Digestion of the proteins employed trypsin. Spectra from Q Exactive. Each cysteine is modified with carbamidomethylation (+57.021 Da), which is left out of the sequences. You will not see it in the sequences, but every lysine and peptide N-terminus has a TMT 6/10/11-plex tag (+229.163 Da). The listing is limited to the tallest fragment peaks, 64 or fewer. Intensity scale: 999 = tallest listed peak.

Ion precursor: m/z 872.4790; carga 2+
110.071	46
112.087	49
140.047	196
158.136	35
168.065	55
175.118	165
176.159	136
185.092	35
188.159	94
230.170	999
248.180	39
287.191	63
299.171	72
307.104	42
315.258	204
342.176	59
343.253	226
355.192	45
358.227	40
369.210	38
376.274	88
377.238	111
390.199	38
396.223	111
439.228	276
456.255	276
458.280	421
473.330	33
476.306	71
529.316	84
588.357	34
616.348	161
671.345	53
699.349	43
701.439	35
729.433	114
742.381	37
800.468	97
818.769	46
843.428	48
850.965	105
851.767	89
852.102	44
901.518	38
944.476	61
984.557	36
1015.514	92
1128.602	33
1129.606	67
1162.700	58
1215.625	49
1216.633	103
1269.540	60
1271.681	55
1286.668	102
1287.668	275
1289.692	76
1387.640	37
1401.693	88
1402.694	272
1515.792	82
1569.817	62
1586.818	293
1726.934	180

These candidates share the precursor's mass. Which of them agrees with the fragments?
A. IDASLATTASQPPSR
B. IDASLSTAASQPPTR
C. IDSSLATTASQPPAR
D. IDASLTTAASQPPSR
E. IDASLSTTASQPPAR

Option A, IDASLATTASQPPSR. b and y ion matches: 19 for A, 12 for B, 6 for C, 15 for D and 12 for E.

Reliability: 99%
What each peak is: 112.087 imm(R-NH3), 175.118 y1, 230.170 whole tag, 315.258 a1, 342.176 y3-NH3, 343.253 b1, 439.228 y4-NH3, 456.255 y4, 458.280 b2, 529.316 b3, 588.357 a4, 616.348 b4, 671.345 y6, 701.439 a5, 729.433 b5, 742.381 y7, 800.468 b6, 843.428 y8, 901.518 b7, 944.476 y9, 984.557 b8-H2O, 1015.514 y10, 1128.602 y11, 1215.625 y12, 1286.668 y13, 1401.693 y14, 1569.817 b14